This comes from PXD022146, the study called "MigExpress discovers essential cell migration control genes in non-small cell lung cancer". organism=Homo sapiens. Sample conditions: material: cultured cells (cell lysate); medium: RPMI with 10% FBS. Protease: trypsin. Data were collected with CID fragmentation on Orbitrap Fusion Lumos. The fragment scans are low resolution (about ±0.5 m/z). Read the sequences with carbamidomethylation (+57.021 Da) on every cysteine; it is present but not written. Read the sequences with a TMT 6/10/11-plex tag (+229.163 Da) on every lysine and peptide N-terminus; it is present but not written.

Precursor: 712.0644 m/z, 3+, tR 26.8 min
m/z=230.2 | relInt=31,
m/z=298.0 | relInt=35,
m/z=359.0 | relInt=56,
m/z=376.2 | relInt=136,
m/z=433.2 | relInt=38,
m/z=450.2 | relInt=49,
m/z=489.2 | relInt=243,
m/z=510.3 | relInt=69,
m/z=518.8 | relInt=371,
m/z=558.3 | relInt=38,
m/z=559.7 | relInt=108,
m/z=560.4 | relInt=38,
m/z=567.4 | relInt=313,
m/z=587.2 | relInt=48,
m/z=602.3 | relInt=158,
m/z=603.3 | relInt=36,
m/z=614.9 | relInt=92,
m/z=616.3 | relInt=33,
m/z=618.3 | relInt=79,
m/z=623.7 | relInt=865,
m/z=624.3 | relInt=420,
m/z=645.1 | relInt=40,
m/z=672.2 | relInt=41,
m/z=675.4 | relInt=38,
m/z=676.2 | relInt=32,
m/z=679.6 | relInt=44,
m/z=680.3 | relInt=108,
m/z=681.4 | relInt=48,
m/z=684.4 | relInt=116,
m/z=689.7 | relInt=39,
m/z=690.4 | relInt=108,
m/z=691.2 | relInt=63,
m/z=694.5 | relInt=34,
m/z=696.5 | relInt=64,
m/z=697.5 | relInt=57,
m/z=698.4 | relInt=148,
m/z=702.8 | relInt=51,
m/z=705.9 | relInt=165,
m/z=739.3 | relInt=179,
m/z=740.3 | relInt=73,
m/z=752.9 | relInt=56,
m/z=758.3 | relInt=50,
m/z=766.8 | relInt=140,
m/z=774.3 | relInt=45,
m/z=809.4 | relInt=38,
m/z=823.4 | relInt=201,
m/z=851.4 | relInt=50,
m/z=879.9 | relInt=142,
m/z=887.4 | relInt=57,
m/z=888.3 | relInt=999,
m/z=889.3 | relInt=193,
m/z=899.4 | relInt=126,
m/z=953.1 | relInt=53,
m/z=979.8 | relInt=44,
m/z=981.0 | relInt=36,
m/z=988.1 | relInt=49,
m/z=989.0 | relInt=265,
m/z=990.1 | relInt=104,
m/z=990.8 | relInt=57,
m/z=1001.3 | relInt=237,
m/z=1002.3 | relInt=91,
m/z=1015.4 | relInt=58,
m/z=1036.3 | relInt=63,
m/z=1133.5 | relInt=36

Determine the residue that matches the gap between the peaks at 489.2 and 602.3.
Observed 113.1, residue mass 113.1, matched to leucine or isoleucine (L/I).

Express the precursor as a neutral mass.
2133.171 Da, which is the difference m/z − 1.00728 multiplied by 3.

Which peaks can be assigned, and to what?
376.2 → y1 +K
489.2 → y2 +I
602.3 → y3 +L
739.3 → y4 +H
899.4 → y5 +C
450.2 → y5²⁺
518.8 → y6²⁺ +H
1133.5 → y7 +P
567.4 → y7²⁺
623.7 → y8²⁺ +L
774.3 → y11²⁺ +SVD
559.7 → y12³⁺ +E
587.2 → b3 +EVE
1001.3 → b7
618.3 → b9²⁺ +PH
698.4 → b10²⁺ +C
766.8 → b11²⁺ +H
823.4 → b12²⁺ +L
888.3 → b6 or y13²⁺
705.9 → parent-H2O³⁺
603.3 → y3 13C
740.3 → y4 13C
1002.3 → b7 13C

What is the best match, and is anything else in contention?
EVESVDLPHCHLIK
Conf.: 0.99
Close rivals: -